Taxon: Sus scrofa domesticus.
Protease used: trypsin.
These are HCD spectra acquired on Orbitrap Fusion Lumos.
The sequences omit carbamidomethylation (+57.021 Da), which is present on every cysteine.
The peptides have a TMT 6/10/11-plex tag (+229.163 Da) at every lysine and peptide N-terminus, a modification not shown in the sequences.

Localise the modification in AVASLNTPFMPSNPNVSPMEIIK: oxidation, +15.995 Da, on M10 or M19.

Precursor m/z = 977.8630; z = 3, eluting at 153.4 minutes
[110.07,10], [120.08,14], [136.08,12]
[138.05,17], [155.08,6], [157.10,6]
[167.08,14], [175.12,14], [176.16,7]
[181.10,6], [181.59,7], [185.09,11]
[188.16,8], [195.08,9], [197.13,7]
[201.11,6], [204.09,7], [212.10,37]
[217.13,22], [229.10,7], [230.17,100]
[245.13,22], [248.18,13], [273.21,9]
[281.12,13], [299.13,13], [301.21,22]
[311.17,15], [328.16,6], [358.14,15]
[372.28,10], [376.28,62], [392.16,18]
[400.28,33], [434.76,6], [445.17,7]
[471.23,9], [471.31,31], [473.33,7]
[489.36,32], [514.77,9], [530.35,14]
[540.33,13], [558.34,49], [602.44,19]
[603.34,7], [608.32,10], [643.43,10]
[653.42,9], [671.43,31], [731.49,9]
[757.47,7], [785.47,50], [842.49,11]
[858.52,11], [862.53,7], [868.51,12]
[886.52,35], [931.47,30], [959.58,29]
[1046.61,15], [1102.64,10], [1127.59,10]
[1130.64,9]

The answer is M10, corresponding to AVASLNTPFM(+15.99)PSNPNVSPMEIIK. Take y5 at 862.53, y6 at 959.58 and y7 at 1046.61: this evidence fits M10 and not M19.

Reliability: 0.99
Annotation: imm F (120.08), int(PS-CO) (157.10), int(PS-H2O) (167.08), int(PS) (185.09), int(PM-CO) (201.11), int(NP) (212.10), int(PF-CO) (217.13), int(PM) (229.10), tag ion (230.17), int(PF) (245.13), a1 (273.21), int(PSN-H2O) (281.12), int(PSN) (299.13), b1 (301.21), int(PNV) (311.17), int(PME) (358.14), a2 (372.28), y1 (376.28), int(PFM(+15.99)) (392.16), b2 (400.28), int(SPME) (445.17), int(PMEI) (471.23), b3 (471.31), y2 (489.36), a4 (530.35), b4-H2O (540.33), b4 (558.34), y3 (602.44), a5 (643.43), b5-H2O (653.42), b5 (671.43), y4 (731.49), a6 (757.47), b6 (785.47), a7 (858.52), y5 (862.53), b7-H2O (868.51), b7 (886.52), y6 (959.58), y7 (1046.61), a9 (1102.64), b9 (1130.64)